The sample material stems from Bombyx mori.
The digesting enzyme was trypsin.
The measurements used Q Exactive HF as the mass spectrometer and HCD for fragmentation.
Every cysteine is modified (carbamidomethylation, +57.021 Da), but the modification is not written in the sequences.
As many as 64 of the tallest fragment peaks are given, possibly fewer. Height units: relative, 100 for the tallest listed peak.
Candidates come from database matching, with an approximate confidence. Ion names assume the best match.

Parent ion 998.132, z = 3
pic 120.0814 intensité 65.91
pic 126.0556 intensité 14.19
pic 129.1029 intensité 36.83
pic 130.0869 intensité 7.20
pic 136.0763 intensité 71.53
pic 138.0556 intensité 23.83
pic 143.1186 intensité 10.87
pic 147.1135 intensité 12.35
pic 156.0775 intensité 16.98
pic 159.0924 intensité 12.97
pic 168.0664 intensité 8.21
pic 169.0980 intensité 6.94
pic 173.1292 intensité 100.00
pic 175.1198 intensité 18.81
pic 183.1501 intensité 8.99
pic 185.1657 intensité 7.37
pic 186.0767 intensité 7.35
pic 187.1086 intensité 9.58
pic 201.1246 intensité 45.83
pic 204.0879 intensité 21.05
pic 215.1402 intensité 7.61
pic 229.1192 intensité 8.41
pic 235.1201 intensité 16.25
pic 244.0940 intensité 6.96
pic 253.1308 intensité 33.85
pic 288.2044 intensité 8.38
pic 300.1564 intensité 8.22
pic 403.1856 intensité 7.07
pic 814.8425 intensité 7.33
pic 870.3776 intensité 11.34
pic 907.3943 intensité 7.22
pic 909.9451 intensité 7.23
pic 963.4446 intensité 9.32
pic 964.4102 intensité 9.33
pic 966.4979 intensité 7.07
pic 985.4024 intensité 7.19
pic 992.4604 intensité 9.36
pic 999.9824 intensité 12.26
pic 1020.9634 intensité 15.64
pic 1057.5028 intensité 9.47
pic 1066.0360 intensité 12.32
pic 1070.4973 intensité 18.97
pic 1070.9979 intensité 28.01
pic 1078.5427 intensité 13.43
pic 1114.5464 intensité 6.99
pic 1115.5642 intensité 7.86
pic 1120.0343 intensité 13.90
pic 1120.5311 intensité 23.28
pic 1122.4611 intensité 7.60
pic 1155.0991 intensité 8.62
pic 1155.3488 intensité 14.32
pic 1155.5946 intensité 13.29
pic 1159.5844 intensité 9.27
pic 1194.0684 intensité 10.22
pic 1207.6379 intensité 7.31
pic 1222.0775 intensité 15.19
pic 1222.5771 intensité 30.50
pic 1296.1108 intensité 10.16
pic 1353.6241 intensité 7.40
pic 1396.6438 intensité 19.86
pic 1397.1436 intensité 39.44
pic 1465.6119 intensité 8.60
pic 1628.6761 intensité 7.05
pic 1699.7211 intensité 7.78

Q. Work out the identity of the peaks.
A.
mz,ion
173.13,a2
136.08,imm. Y
120.08,imm. F
201.12,b2
1397.14,y24++ M+1
1222.58,y21++ M+1
1071.00,y18++ M+1
1120.53,y19++ M+1
1396.64,y24++
1070.50,y18++
175.12,y1
1020.96,y17++
1222.08,y21++
1120.03,y19++
870.38,y7
187.11,int. VS
992.46,precursor-NH3+++
964.41,y16++
1465.61,y12
229.12,int. LD
300.16,int. DIA
1699.72,y14
1122.46,y9
814.84,y13++
985.40,y8
403.19,b4
1628.68,y13
169.10,int. VS-H2O

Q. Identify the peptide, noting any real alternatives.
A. TVSDFGFVVLDIAYTQNHDSGEYVCR - 0.99

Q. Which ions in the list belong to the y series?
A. y1, y7, y8, y9, y12, y13, y14, y16, y17, y18, y19, y21 and y24.

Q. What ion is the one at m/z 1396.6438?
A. The signal at m/z 1396.6438 is annotated y24++: the last 24 residues (SDFGFVVLDIAYTQNHDSGEYVCR), charge 2+.

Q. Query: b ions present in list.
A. b2 and b4.

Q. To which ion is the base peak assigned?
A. The identity of the m/z 173.1292 peak is a2: the first 2 residues (TV), charge 1+, minus CO.